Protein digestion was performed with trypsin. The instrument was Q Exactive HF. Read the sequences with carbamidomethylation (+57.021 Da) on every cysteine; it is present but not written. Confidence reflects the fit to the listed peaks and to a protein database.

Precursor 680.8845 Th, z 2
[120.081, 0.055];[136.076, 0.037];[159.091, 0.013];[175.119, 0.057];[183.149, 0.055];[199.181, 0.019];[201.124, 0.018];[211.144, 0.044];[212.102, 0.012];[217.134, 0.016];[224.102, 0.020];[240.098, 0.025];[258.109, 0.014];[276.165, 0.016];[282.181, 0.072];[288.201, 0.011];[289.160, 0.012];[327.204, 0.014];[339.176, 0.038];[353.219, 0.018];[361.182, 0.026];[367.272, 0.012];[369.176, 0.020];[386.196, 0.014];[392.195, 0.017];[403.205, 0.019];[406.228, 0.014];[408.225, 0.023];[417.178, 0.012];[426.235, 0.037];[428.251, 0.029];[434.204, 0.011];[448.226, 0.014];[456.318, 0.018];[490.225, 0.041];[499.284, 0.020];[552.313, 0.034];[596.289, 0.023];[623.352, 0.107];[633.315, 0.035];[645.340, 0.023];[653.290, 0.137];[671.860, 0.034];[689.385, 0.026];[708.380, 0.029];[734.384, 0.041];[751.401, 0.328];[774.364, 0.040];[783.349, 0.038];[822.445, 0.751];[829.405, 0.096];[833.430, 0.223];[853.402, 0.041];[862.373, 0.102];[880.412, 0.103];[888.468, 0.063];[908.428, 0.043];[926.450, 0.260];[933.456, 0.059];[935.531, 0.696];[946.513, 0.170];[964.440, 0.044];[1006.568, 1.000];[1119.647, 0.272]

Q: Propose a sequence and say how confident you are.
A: GSPLALAQAYLTR [99%]

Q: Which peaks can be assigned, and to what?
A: 136.076 -> Imm-Y, 175.119 -> y1, 183.149 -> internal-PL-CO, 211.144 -> internal-PL, 224.102 -> b3-H2O, 276.165 -> y2, 282.181 -> internal-PLA, 408.225 -> b5-H2O, 426.235 -> b5, 434.204 -> internal-AQAY, 552.313 -> y4, 623.352 -> y5, 734.384 -> y6-NH3, 751.401 -> y6, 822.445 -> y7, 935.531 -> y8, 1006.568 -> y9, 1119.647 -> y10
Likely also present: GKELADEFNIPFFETSAK (3+), giving 406.228 -> y4, 428.251 -> b4, 499.284 -> b5, 829.405 -> y7